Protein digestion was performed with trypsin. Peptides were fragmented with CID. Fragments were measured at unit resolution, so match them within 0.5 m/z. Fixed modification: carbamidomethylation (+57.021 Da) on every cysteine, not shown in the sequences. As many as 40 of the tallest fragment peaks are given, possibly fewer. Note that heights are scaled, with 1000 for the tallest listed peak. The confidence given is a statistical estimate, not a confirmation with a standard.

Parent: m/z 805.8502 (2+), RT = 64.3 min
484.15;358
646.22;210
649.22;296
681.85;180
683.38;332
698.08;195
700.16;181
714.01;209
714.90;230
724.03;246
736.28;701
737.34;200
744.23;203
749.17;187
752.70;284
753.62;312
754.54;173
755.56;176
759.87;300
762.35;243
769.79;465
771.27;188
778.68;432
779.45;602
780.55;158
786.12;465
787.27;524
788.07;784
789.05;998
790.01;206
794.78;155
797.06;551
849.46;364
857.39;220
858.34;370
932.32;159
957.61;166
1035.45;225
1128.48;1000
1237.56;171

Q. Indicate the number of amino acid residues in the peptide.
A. The peptide is 13 residues long.

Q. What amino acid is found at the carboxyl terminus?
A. K (lysine).

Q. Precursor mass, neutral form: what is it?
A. 1609.686 Da = 2 × (m/z − 1.00728).

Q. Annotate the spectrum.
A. 649.22 = y5, 736.28 = y6 +S, 849.46 = y7 +L, 1035.45 = y8 +W, 1237.56 = y10 +SD, 683.38 = y11^2+ +Q, 762.35 = b6, 744.23 = b6-18, 857.39 = b7-18, 858.34 = b7-17, 797.06 = precursor-18^2+, 737.34 = y6 isotope

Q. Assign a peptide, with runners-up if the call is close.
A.
1) NMQSDWLSCLDNK: very high

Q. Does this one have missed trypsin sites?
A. Count: 0.

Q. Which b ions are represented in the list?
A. b6.

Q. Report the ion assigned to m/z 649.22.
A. m/z 649.22 corresponds to y5, i.e. the last 5 residues (CLDNK), charge 1+.

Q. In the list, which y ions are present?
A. y5, y6, y7, y8, y10 and y11.